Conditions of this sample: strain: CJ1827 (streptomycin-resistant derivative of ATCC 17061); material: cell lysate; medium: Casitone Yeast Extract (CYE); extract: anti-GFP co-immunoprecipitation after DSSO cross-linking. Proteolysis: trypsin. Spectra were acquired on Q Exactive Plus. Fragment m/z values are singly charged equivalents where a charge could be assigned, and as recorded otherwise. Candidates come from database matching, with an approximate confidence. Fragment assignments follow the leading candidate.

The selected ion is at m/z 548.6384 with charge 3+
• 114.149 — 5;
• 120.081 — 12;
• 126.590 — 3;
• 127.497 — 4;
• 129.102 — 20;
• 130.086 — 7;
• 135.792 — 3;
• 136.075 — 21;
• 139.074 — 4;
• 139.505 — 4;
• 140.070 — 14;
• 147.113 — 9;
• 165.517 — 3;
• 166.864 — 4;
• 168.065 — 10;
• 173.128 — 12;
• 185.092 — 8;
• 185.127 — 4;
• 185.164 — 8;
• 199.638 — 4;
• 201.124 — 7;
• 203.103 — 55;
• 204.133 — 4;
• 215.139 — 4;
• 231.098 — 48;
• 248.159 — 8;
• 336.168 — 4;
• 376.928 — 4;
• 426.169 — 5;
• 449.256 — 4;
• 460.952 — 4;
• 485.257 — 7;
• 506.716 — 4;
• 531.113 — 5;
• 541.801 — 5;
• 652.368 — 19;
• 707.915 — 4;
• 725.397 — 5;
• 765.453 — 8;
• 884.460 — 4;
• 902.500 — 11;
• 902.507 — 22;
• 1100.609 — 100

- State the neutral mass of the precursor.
  The value is 1642.893 Da, the product of (m/z − 1.00728) and 3.

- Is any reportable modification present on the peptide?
  Nope.

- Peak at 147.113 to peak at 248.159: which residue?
  The separation is 101.046, consistent with threonine (T) at residue mass 101.048.

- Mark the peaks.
  y1-H2O = 129.102; y1-NH3 = 130.086; immonium Y = 136.075; y1 = 147.113; LS-CO internal = 173.128; LS internal = 201.124; a2 = 203.103; b2 = 231.098; y2 = 248.159; PTH internal = 336.168; y9-H2O^2+ = 541.801; y5 = 652.368; PTHIYL internal = 725.397; y6 = 765.453; y7 = 902.507; y9 = 1100.609

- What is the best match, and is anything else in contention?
  TELSIPTHIYLQTK (prob. 99%)

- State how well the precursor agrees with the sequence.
  Calculated m/z: 548.6383; error: +0.2 ppm.